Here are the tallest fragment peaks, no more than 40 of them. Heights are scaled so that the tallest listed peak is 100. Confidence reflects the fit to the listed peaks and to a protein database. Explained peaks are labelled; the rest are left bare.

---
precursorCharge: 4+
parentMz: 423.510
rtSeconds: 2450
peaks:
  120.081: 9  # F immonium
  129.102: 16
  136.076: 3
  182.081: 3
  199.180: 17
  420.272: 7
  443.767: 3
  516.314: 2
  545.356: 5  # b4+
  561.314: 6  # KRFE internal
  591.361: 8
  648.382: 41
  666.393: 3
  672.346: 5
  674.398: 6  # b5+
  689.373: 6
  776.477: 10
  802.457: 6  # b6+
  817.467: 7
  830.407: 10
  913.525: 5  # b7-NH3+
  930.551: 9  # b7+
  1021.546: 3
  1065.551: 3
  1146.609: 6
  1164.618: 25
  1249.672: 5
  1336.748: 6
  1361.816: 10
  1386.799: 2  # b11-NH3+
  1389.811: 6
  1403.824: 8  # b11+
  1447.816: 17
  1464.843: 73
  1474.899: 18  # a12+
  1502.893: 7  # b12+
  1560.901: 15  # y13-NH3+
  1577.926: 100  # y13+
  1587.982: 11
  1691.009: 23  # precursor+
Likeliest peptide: IKRFEQKGFRLVGL
ID confidence: leaning, 70%
Lower-ranked matches: IIKRFEQKGFRLVG - doubtful, 20%
Observed mass: 1690.011 Da

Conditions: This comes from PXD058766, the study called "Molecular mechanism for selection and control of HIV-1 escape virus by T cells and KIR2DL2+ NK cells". Organisms in this study: Homo sapiens and Human immunodeficiency virus 1. The study examines how HLA-C*12:02-restricted CD8+ T cells select an HIV-1 Pol escape mutant (PolV472A) and how KIR2DL2+ NK cells recognise cells infected with it. HLA class I immunopeptidomes were profiled from CD4.221-C*12:02 cells infected with wild-type NL4-3 or the PolV472A mutant virus, each sample split into odd and even HPLC fraction pools. Recorded for this sample: strain: CD4.221-C*12:02; material: B lymphoblastoid cells; treatment: HIV-1 NL4-3 PolV472A infection; genotype: virus Pol V472A mutant; time: 3 days post infection; extract: HLA class I peptides (W6/32 immunoprecipitation); fraction: even fraction pool. Was there a digestion step? No, the peptides were measured without protease treatment. Source instrument: Q Exactive HF.